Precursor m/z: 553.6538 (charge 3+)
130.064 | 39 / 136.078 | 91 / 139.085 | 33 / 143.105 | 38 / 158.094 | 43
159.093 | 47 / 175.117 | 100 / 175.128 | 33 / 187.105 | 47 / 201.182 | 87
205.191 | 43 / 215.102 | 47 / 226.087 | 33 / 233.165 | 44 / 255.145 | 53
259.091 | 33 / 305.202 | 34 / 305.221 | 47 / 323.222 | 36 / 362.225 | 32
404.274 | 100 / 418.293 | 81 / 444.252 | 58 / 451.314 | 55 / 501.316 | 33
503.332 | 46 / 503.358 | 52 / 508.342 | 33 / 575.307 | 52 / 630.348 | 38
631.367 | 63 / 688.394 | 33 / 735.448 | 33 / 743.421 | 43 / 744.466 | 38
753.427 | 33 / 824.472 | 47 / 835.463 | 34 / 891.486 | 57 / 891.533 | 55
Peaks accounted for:
175.117	y1 +R
444.252	y4 +ATP
575.307	y5 +M
688.394	y6 +L
835.463	y7 +F
404.274	b1 +[+304.2054]-V
503.358	b2 +V
824.472	b5 +YSA
158.094	y1-NH3
255.145	y2-NH3
735.448	b4-H2O
136.078	Imm-Y
Best hit: [+304.2054]-VVYSAFLMATPR (probable)
Modifications: an iTRAQ 8-plex tag on the N-terminus
Precursor mass error: +13.7 ppm
Matched intensity: 36%
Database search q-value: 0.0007
Source protein: 116 kDa U5 small nuclear ribonucleoprotein component (EFTUD2, A0ABI7WSW4)
Protein positions: 824-835
Taxon: Felis catus
Observed mass: 1657.940 Da

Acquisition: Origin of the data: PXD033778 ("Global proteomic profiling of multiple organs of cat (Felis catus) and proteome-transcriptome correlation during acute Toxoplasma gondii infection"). Sample from Felis catus. Sample details: time: 7 days post-infection. Peptides were produced with trypsin as the protease. Note that the instrument was TripleTOF 5600.